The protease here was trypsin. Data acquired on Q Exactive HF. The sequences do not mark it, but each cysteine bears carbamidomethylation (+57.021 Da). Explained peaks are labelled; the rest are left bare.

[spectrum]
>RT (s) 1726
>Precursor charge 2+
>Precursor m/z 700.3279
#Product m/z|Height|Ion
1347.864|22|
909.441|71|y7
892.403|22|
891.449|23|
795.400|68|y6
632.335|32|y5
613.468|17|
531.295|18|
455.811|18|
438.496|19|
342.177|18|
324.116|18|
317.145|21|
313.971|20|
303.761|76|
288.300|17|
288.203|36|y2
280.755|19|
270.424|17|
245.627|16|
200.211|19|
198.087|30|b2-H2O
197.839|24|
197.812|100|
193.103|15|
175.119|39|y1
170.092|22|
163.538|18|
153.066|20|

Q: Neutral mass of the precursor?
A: Result 1398.641 Da; calc: (m/z − 1.00728) × 2.

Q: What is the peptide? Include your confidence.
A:
1. QSSSTNYTNELR, firm, 99%

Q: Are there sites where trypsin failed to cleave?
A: Missed sites: 0.